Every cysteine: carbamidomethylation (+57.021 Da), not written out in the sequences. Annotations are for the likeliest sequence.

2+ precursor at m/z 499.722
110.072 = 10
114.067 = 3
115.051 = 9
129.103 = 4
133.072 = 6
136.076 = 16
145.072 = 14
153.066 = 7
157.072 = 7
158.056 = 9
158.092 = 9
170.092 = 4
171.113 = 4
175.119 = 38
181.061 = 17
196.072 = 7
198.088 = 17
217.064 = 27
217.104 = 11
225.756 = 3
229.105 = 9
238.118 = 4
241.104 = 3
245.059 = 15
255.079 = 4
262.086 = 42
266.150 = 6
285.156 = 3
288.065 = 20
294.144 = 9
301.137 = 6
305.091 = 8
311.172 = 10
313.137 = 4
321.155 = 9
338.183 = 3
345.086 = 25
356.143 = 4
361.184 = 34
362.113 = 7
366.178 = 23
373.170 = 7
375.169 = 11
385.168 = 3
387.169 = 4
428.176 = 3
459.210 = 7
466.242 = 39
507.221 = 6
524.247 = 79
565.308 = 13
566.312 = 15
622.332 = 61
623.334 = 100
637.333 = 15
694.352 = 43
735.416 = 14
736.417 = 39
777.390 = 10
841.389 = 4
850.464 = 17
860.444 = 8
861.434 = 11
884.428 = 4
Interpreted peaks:
* 175.119 = y1 +R
* 361.184 = y3 +GE
* 524.247 = y4 +Y
* 637.333 = y5 +L
* 694.352 = y6 +G
* 841.389 = y7 +M[Oxidation]
* 158.056 = b1 +[Carbamyl]-N
* 305.091 = b2 +M[Oxidation]
* 362.113 = b3 +G
* 158.092 = y1-NH3
* 507.221 = y4-NH3
* 777.390 = y7-CH4SO
* 288.065 = b2-NH3
* 345.086 = b3-NH3
* 136.076 = immonium Y
Plausible peptides:
#1 [Carbamyl]-NM[Oxidation]GLYGER: high, 85%
Modified residues: carbamylation on the N-terminus and oxidation on M2; Bond coverage: 6 of 7; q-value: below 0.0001; From protein: Aspartate aminotransferase, mitochondrial (Got2, P05202); Location: 280-287; Precursor neutral mass: 997.429 Da

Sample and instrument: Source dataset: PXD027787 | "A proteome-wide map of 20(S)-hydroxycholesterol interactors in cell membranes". The biological source of the sample is Mus musculus. Biotinylated probe pulldowns from NIH3T3 cell lysates; on-bead reduction, alkylation and trypsin digestion; C18 stage-tip desalting; TMT6/TMT10 labelling or label-free; Orbitrap Eclipse with real-time search and Q Exactive HF. Sample details: strain: NIH3T3; material: cell lysate; extract: biotinylated 20(S)-hydroxycholesterol probe pulldown. For digestion, trypsin was used. Ion dissociation was performed by HCD.